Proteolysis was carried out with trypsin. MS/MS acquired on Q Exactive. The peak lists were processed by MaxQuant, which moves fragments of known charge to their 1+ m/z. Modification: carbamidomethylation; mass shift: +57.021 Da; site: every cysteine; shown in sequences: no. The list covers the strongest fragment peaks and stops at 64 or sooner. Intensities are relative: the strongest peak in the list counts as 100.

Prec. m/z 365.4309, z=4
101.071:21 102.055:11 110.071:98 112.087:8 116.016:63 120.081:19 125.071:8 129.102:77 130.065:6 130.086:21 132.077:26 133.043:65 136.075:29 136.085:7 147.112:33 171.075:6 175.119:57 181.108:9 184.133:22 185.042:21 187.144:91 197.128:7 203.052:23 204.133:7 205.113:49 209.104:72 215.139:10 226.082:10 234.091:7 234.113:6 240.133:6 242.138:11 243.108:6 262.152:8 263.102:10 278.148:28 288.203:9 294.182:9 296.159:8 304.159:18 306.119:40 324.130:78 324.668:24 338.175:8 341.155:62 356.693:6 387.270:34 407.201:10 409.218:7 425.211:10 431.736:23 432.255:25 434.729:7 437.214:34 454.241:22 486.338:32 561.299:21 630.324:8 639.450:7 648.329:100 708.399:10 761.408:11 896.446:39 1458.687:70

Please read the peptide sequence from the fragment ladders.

Precursor at m/z 365.4309 and 4+, hence neutral mass 1457.694 Da.

y-ion ladder, read starting at the C-terminus, from H2O plus a proton (19.018):
y1 175.119: +156.101 = R
y2 304.159: +129.040 = E
y3 432.255: +128.096 = K
y4 561.299: +129.044 = E
y5 648.329: +87.030 = S
y6 761.408: +113.079 = L/I
Difference between MH+ and the last y ion: 697.29 = an open gap

The b ladder begins at 1.007 (a proton) and is read from the N-terminus:
b2 209.104: +208.097 = a gap that could be A + H
b3 324.130: +115.026 = D
b4 437.214: +113.084 = L/I

Joining the ladders at b 437.214 and y 761.408: 261.09 = a gap that could be C(+57.02) + T, or M(+15.99) + N

Together the steps give [gap 208.097]DL[gap 261.09]LSEKER, with each open stretch written as its mass. L is written for L/I.

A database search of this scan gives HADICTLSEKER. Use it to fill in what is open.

HA accounts for the 208.097 gap (calc. 208.096).
C(+57.02)T accounts for the 261.09 gap (calc. 261.078).
Total: 1457.693 Da calculated, 1457.694 Da from the precursor.

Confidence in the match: 99%
Peaks accounted for: 648.329 y5; 110.071 imm(H); 324.130 b3; 209.104 b2; 133.043 imm(C(cam)); 175.119 y1; 306.119 b3-H2O; 437.214 b4; 432.255 y3; 324.668 y5^2+; 431.736 y7^2+; 561.299 y4; 304.159 y2; 761.408 y6; 102.055 imm(E); 181.108 a2; 112.087 imm(R-NH3); 630.324 y5-H2O; 409.218 a4